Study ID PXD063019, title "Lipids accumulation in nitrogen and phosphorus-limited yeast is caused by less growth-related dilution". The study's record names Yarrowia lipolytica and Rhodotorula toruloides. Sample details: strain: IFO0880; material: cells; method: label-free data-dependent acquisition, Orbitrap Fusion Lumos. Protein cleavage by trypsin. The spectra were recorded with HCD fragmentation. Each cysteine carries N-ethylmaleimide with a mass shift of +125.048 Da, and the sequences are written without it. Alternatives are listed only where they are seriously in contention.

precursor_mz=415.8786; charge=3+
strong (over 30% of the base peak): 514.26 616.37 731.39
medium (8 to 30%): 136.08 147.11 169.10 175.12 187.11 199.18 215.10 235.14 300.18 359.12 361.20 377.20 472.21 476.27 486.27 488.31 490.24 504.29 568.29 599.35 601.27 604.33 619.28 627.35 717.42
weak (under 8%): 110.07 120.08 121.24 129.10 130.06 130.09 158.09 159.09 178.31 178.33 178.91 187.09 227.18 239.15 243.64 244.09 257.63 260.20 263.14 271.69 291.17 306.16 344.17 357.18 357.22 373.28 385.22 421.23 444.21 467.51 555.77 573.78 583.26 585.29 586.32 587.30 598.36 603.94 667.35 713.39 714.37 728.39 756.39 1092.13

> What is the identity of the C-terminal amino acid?
The residue is arginine (R).

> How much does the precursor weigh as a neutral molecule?
Taking the proton mass 1.00728 off the m/z and then multiplying by 3 gives 1244.614 Da.

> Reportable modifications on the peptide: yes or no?
Nope.

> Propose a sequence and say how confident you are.
VREELEEWR
Confidence: very strong, 99%

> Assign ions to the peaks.
120.08,b2-17^2+
158.09,y1-17
159.09,imm(W)
175.12,y1
239.15,b2-17
257.63,b4^2+
344.17,y2-17
357.22,a3
361.20,y2
385.22,b3
486.27,a4
490.24,y3
514.26,b4
573.78,y8^2+
601.27,y4-18
619.28,y4
627.35,b5
714.37,y5-18
756.39,b6

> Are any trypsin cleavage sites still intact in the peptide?
Missed sites: 1, after R2.

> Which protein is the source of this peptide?
Uncharacterized protein (AAT19DRAFT_9682, A0A2T0A2X9, Rhodotorula toruloides), residues 371 to 379; it is shared, with other genes numbering 2.